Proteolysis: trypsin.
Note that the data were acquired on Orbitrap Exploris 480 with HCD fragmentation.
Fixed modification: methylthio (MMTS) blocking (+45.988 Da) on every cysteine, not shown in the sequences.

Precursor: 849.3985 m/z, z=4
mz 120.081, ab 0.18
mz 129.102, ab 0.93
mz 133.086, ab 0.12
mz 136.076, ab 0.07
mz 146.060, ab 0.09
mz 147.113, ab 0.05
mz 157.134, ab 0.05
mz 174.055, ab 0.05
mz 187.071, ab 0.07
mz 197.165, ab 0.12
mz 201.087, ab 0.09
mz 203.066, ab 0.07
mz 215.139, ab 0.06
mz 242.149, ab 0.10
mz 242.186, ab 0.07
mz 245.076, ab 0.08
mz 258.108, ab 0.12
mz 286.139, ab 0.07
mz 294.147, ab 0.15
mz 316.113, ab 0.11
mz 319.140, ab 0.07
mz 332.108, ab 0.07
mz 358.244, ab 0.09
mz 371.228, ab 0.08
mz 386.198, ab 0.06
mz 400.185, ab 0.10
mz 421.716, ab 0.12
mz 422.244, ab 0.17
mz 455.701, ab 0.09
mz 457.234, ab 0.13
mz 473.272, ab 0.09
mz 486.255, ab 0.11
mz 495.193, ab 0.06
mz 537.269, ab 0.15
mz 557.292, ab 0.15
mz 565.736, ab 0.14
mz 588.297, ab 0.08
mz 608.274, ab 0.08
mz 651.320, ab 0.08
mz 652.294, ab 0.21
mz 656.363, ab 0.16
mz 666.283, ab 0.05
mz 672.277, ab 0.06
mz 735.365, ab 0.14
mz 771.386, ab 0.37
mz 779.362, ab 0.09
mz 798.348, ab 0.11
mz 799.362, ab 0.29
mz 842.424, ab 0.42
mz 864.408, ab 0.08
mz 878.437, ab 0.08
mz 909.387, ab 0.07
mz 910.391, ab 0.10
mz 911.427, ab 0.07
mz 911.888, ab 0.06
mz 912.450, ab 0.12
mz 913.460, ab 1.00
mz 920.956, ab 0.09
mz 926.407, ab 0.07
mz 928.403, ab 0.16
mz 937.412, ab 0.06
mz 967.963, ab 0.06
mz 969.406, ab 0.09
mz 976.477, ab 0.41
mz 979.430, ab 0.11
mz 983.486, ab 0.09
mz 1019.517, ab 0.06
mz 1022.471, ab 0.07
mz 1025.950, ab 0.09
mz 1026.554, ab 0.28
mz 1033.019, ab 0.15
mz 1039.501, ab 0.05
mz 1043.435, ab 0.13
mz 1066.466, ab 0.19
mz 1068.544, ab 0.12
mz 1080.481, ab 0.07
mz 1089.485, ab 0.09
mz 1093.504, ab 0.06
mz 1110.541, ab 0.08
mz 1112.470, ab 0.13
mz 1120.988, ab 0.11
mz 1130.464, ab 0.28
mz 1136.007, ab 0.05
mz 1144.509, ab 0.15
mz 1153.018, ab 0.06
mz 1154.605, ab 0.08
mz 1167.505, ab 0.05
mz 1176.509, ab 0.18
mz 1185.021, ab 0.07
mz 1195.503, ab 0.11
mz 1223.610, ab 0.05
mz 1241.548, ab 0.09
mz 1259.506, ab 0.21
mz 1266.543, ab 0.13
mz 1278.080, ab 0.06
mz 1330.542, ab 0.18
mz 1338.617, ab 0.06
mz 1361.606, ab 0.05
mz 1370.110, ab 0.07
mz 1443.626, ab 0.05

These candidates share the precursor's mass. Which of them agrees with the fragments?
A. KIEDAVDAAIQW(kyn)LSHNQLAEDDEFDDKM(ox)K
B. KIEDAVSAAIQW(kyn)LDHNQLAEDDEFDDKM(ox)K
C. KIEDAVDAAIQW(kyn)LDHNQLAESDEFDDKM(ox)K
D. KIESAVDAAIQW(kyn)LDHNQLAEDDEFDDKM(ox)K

KIEDAVDAAIQW(kyn)LDHNQLAESDEFDDKM(ox)K (C). The number of matched b and y ions is 29 for A, 16 for B, 37 for C and 12 for D.

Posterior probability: 0.90
Annotated peaks:
b9	913.46
y1-H2O	129.10
b8	842.42
b17++	976.48
b7	771.39
y6	799.36
y9	1130.46
y10	1259.51
y5	652.29
y9-CH4SO	1066.47
y11	1330.54
Imm-F	120.08
y19-NH3++	1176.51
y3	422.24
y7	928.40
b6	656.36
b18++	1033.02
y2	294.15
b5	557.29
y4	537.27
y6-CH4SO	735.37
y9++	565.74
y11-CH4SO	1266.54
y8	1043.44
b9++	457.23
b8++	421.72
b16++	912.45
b19++	1068.54
internal DAA	258.11
internal EDA	316.11
y10-CH4SO	1195.50
b4	486.26
y8-CH4SO	979.43
y18++	1120.99
internal IQ	242.15
y6++	400.19
y7-H2O	910.39
internal AE	201.09
y16++	969.41
y7-H2O++	455.70
y3-CH4SO	358.24
y28+++	1089.49
y17++	1025.95
y4-CH4SO	473.27
internal ED	245.08
y7-CH4SO	864.41
b3	371.23
b11	1154.61
y5-CH4SO	588.30
b17+++	651.32
internal DAV	286.14
y19++	1185.02
internal ESD	332.11
internal QW(kyn)	319.14
internal DA	187.07
b2	242.19
y23++	1370.11
internal SD	203.07
b17-NH3++	967.96
b7++	386.20
y19-CH4SO++	1153.02
internal DHNQ	495.19
y16-CH4SO++	937.41
y12	1443.63
y23-NH3++	1361.61
y1	147.11